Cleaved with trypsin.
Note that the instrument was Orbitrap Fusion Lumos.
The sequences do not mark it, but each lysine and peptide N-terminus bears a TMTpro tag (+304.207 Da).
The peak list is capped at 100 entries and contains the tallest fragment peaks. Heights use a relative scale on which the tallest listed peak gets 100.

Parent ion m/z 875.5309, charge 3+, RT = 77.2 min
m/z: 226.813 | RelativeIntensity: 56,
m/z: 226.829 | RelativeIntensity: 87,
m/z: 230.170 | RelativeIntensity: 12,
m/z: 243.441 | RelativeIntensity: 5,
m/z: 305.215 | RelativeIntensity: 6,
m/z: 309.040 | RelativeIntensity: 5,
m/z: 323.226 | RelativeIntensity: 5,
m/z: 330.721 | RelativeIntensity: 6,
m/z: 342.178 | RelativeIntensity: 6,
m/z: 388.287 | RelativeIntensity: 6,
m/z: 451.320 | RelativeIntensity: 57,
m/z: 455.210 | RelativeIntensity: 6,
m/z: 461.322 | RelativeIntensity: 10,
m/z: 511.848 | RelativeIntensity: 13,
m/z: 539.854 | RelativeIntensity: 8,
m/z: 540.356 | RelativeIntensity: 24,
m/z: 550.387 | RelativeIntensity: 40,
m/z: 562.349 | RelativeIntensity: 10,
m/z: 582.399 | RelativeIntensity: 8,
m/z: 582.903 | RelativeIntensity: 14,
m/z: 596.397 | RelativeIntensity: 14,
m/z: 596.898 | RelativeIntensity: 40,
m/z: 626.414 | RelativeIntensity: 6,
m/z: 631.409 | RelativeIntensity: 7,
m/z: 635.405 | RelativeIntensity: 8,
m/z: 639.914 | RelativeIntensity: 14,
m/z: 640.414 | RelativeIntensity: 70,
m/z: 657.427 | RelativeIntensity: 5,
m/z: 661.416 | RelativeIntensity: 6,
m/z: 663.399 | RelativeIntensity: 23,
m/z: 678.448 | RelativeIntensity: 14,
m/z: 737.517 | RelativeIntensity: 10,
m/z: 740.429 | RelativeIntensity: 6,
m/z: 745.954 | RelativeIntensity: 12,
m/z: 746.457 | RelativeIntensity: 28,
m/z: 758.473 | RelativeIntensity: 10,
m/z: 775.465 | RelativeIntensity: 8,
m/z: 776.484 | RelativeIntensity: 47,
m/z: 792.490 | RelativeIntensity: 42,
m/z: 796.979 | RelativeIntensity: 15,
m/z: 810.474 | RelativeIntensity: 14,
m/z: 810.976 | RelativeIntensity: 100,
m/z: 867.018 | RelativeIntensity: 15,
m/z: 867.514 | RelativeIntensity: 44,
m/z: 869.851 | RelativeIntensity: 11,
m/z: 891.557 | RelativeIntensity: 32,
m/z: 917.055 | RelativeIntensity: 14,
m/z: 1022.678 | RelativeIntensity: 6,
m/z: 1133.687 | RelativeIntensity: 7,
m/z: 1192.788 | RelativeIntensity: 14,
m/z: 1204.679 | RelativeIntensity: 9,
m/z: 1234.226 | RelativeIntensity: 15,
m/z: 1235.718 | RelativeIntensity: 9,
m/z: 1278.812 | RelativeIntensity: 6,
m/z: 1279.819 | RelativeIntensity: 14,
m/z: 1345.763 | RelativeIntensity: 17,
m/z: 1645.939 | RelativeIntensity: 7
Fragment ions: intact tag (305.215), int VNQ (342.178), y1 (451.320), int PDEI (455.210), b3²⁺ (461.322), b4²⁺ (511.848), b5²⁺ (540.356), y2 (550.387), b6²⁺ (596.898), b7-H2O²⁺ (631.409), b7²⁺ (640.414), y3-NH3 (661.416), y3 (678.448), b1 (737.517), b9²⁺ (746.457), y4-NH3 (775.465), y4 (792.490), b10²⁺ (810.976), b11²⁺ (867.514), p-NH3³⁺ (869.851), y5 (891.557), b12²⁺ (917.055), b4 (1022.678), y7 (1133.687), b6 (1192.788), b7 (1279.819), y9 (1345.763)
Rank 1: KALTGLSPDEIVNQVK (99%)
PTMs: only the fixed ones
Calculated monoisotopic mass: 2623.5730 Da
Error: -0.8 ppm
Explained intensity: 59%
Residues whose order the peaks leave open: A2-L3, P8-D9